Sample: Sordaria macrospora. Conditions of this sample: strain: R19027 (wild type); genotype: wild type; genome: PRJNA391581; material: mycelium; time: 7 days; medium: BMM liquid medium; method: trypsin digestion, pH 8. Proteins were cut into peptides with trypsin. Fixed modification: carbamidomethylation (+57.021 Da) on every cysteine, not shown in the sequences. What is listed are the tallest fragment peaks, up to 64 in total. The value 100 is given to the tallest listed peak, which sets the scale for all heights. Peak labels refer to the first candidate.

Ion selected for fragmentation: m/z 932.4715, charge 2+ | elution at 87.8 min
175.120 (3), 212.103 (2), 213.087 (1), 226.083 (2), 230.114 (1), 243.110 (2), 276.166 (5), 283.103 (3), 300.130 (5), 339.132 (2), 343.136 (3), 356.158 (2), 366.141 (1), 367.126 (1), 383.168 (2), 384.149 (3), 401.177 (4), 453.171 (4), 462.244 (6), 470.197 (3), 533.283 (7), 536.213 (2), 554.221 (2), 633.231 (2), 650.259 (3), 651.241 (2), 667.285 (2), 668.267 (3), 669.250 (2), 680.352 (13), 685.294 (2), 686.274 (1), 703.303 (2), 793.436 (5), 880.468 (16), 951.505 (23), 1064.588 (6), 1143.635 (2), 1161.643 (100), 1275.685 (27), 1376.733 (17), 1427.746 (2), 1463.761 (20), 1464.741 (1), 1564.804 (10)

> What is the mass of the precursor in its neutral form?
It is 1862.928 Da, since (m/z − 1.00728) × 2 gives that value.

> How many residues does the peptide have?
Residue count: 17.

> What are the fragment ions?
m/z 175.120: y1
m/z 212.103: int. NP
m/z 230.114: int. QT
m/z 243.110: int. NQ
m/z 276.166: y2
m/z 283.103: b3-NH3
m/z 300.130: b3
m/z 383.168: b4-H2O
m/z 384.149: b4-NH3
m/z 401.177: b4
m/z 462.244: y3
m/z 470.197: b5-H2O
m/z 533.283: y4
m/z 680.352: y5
m/z 685.294: b7-H2O
m/z 686.274: b7-NH3
m/z 703.303: b7
m/z 793.436: y6
m/z 880.468: y7
m/z 951.505: y8
m/z 1064.588: y9
m/z 1143.635: y10-H2O
m/z 1161.643: y10
m/z 1275.685: y11
m/z 1376.733: y12
m/z 1463.761: y13
m/z 1564.804: y14

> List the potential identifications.
GNQTSTNPIASIFAWTR, confident, 99%

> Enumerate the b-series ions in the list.
b3, b4 and b7.

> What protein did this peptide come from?
Isocitrate dehydrogenase [NADP] (SMACR_06282, A0A8S8ZWI8), residues 373 to 389.